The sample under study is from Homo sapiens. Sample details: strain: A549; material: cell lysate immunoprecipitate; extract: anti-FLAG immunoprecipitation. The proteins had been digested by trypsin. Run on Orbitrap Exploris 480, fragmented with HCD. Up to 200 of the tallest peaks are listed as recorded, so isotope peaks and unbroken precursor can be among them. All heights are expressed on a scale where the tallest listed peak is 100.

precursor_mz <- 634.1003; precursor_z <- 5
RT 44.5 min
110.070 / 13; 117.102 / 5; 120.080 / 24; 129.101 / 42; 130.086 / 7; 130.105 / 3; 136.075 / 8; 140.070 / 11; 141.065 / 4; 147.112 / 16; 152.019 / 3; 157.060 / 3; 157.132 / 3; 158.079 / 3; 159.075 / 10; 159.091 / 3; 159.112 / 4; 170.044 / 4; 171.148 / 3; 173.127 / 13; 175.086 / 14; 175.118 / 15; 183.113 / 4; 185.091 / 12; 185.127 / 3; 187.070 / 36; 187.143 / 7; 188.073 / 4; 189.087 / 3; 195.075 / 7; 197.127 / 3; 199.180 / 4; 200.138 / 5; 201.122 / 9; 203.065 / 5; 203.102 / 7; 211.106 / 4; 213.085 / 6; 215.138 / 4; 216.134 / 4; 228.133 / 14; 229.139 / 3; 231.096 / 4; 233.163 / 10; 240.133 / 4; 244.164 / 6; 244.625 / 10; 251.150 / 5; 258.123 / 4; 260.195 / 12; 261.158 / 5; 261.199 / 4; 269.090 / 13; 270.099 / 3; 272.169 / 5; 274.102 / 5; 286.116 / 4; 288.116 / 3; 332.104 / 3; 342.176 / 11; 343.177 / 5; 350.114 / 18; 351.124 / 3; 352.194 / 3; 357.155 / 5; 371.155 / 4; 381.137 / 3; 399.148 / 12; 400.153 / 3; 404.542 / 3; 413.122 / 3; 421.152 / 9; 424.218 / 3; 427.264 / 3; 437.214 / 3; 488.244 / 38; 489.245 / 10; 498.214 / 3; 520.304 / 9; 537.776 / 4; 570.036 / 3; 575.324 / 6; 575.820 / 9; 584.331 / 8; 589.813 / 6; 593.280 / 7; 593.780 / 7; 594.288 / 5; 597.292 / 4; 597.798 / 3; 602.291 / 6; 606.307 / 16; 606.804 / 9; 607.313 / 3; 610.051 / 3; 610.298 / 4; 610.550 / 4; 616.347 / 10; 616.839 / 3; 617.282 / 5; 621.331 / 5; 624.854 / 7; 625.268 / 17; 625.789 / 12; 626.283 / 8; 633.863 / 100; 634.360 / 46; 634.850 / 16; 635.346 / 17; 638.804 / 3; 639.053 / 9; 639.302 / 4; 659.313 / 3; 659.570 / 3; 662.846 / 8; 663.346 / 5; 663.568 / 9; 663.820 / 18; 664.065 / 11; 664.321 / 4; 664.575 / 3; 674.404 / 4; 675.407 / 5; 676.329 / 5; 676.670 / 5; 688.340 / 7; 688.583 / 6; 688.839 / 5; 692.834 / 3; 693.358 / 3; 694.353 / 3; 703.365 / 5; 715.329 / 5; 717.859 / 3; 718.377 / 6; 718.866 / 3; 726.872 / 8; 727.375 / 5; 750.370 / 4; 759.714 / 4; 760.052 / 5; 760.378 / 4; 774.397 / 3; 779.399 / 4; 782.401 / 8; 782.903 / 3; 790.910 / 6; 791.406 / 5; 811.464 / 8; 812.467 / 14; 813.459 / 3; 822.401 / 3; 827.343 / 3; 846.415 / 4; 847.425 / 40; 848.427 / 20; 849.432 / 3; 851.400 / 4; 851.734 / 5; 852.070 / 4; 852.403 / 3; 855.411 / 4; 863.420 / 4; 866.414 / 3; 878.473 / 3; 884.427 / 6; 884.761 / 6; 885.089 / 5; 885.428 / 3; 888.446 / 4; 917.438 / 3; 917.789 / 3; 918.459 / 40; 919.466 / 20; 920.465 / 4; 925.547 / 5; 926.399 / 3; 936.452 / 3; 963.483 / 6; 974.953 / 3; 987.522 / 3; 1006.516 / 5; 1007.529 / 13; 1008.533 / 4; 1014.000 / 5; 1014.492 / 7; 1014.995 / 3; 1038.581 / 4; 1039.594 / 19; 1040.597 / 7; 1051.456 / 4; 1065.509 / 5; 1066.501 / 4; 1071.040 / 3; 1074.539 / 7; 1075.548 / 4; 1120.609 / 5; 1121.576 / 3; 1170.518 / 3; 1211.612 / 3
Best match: ETGEVVDC[+57.0215]HLSDMLQQLHSVNASKPSER
Confidence in the match: 99%
Mods: carbamidomethylation on C8 | Calculated monoisotopic mass: 3165.4819 Da | Precursor error: -5.3 ppm | Explained intensity: 21% | Backbone bonds with an ion: 19 of 27 | Neutral mass: 3165.465 Da | Stretches of unproven order: E1-T2, D7-C8, H9-L10, S11-L14, P25-E27
Identified fragments: imm(H) at 110.070, y1 at 175.118, a2 at 203.102, b2-18 at 213.085, b2 at 231.096, y4^2 at 244.625, b3 at 288.116, y6^2 at 352.194, b4-18 at 399.148, b4-18 M+1 at 400.153, y11^3 at 404.542, DC[+57.0215]H internal at 413.122, y4 at 488.244, y4 M+1 at 489.245, b5-18 at 498.214, y10^2 at 537.776, b6-18 at 597.292, y11^2 at 606.307, y11^2 M+1 at 606.804, y5 at 616.347, y12^2 at 662.846, y12^2 M+1 at 663.346, y18^3 at 676.329, y18^3 M+1 at 676.670, y6 at 703.365, y13-18^2 at 717.859, y13-17^2 at 718.377, y13^2 at 726.872, y13^2 M+1 at 727.375, y20^3 at 759.714, y20^3 M+1 at 760.052, y7 at 774.397, y14-17^2 at 782.401, y14-17^2 M+1 at 782.903, y14^2 at 790.910, y14^2 M+1 at 791.406, y22^3 at 851.400, y22^3 M+1 at 851.734, y22^3 M+2 at 852.070, y22^3 M+3 at 852.403, y23^3 at 884.427, y23^3 M+1 at 884.761, y23^3 M+2 at 885.089, y23^3 M+3 at 885.428, y8 at 888.446, y24^3 at 917.438, y9 at 987.522, y18^2 at 1014.000, y10 at 1074.539, y10 M+1 at 1075.548, y11 at 1211.612